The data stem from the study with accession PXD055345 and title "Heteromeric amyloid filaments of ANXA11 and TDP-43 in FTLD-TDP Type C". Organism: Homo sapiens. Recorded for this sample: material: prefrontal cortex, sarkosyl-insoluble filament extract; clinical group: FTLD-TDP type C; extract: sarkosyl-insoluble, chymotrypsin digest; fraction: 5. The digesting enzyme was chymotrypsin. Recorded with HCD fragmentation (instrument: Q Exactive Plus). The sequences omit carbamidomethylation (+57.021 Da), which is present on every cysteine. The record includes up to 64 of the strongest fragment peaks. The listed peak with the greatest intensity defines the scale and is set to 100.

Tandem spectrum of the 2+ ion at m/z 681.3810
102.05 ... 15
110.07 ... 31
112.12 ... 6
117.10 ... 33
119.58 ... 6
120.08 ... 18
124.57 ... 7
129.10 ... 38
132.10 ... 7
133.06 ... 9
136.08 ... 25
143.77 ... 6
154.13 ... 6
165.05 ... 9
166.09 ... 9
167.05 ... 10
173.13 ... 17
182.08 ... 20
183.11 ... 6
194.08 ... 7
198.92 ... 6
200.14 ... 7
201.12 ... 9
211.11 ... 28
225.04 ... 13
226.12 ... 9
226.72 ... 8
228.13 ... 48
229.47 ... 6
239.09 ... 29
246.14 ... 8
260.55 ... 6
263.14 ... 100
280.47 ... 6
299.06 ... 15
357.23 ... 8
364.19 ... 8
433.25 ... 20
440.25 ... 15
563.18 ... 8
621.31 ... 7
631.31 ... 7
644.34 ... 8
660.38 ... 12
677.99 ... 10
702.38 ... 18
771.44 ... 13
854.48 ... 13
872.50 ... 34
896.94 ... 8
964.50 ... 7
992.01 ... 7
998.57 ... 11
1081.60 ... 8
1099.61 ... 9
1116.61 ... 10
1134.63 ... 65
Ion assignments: y1 = 166.09, y2 = 263.14, y3 = 364.19, y6 = 702.38, y10 = 1134.63, b2 = 228.13, b6 = 660.38, b9 = 998.57, b10 = 1099.61, y10-H2O = 1116.61, b2-NH3 = 211.11, b10-H2O = 1081.60, a2 = 200.14, int. QP = 226.12, int. PVVH = 433.25, int. PQLT = 440.25, H immonium = 110.07, F immonium = 120.08
ID: VQPVVHPQLTPF [90%]
PTMs: none
Explained intensity: 48%
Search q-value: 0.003
Source protein: ERI1 exoribonuclease 3 (ERI3, O43414)
Protein positions: 188-199
Residues whose order the peaks leave open: V1-Q2, P3-H6, P7-L9